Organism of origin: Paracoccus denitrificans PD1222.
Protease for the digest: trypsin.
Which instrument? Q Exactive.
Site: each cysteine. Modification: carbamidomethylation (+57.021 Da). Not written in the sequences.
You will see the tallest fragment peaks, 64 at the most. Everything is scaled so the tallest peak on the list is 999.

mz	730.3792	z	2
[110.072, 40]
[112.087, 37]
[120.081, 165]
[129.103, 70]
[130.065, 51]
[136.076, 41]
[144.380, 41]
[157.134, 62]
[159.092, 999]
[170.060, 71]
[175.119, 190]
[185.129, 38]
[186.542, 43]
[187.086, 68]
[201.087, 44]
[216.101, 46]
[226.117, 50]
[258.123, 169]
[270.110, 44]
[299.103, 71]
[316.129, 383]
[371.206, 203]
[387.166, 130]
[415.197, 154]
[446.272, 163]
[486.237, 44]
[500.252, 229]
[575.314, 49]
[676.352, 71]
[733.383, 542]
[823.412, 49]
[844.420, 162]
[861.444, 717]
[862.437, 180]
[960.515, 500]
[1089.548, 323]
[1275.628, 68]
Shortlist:
#1 LAWEVQGTEGTLR (near certain)
Mods: none | Precursor mass error: -1.9 ppm | Matched intensity: 83% | Backbone bonds with an ion: 9 of 12 | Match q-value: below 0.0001 | From protein: Oxidoreductase domain protein (Pden_1680, A1B2N3) | Species: Paracoccus denitrificans | Precursor neutral mass: 1458.744 Da | Order taken from the database: L1-A2, G10-L12
Matched peaks: imm(R-NH3) (112.087) | a2 (157.134) | imm(W) (159.092) | y1 (175.119) | b2 (185.129) | internal-AW (258.123) | internal-WE (316.129) | b3 (371.206) | internal-AWE (387.166) | internal-WEV (415.197) | y4 (446.272) | internal-AWEV (486.237) | b4 (500.252) | y5 (575.314) | y6 (676.352) | y7 (733.383) | y8-NH3 (844.420) | y8 (861.444) | y9 (960.515) | y10 (1089.548) | y11 (1275.628)